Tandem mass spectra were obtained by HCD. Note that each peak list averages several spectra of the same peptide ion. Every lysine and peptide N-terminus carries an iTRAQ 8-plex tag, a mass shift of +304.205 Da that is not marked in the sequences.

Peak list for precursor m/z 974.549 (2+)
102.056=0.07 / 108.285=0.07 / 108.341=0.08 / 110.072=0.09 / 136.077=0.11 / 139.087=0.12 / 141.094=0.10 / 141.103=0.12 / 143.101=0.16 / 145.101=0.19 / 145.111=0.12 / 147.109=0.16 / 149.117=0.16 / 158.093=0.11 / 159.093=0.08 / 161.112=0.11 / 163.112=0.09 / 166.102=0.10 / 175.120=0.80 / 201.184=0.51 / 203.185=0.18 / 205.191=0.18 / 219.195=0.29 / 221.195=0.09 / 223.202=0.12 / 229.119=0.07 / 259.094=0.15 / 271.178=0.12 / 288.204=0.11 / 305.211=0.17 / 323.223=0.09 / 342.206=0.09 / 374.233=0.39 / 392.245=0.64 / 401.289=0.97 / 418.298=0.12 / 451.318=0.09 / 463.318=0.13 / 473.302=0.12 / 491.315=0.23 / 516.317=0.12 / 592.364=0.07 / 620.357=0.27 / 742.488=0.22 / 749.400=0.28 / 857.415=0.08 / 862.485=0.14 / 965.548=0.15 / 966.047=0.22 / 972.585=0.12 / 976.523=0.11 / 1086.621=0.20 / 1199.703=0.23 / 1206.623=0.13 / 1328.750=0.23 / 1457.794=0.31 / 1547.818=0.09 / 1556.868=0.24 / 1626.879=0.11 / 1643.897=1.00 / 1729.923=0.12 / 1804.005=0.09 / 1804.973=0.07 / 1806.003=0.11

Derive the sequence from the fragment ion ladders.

The precursor ion at m/z 974.549 carries charge 2+, so its neutral mass is 1947.083 Da.

For the y series, read from the C-terminus and start from water plus a proton (19.018):
y1 175.120: +156.102 = R
y2 288.204: +113.084 = L/I
y3 401.289: +113.085 = L/I
y4 516.317: +115.028 = tentatively D
y6 742.488: +226.171 = tentatively L/I + L/I
y8 972.585: +230.097 = a gap consistent with E + T, or M + V
y9 1086.621: +114.036 = N
y10 1199.703: +113.082 = L/I
y11 1328.750: +129.047 = E
y12 1457.794: +129.044 = E
y13 1556.868: +99.074 = V
Subtract the last y ion from the whole peptide (MH+): 391.22 = S with the terminal +304.21

b series, N-terminal end first, starting from the mass of a proton (1.007):
b1 392.245: +391.238 = S with the terminal +304.21
b2 491.315: +99.070 = V
b3 620.357: +129.042 = E
b4 749.400: +129.043 = E
b5 862.485: +113.085 = L/I
b6 976.523: +114.038 = N
b8 1206.623: +230.100 = a gap consistent with E + T, or M + V
b? 1547.818: +341.195 = a gap (residues unknown)
From the last b ion to the whole peptide (MH+ - H2O): 382.26 = a gap (residues unknown)

Putting the steps together: SVEELN<230.100><226.171><115.028>LLR. This is not a full sequence. Read L as L or I.

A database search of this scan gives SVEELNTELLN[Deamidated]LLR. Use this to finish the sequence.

TE accounts for the 230.100 gap (calc. 230.090).
LL accounts for the 226.171 gap (calc. 226.168).
N[Deamidated] accounts for the 115.028 gap (calc. 115.027).
Calculated mass 1947.083 Da; observed 1947.083 Da.

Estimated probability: 99%
Peak labels: [(102.056, "E immonium"), (158.093, "y1-NH3+"), (175.120, "y1+"), (229.119, "int. VE"), (259.094, "int. EE"), (271.178, "y2-NH3+"), (288.204, "y2+"), (305.211, "cleaved tag"), (342.206, "int. LLN[Deamidated]"), (392.245, "b1+"), (401.289, "y3+"), (463.318, "a2+"), (473.302, "b2-H2O+"), (491.315, "b2+"), (516.317, "y4+"), (592.364, "a3+"), (620.357, "b3+"), (742.488, "y6+"), (749.400, "b4+"), (862.485, "b5+"), (965.548, "p-H2O++"), (966.047, "p-NH3++"), (972.585, "y8+"), (976.523, "b6+"), (1086.621, "y9+"), (1199.703, "y10+"), (1206.623, "b8+"), (1328.750, "y11+"), (1457.794, "y12+"), (1547.818, "b11+"), (1556.868, "y13+")]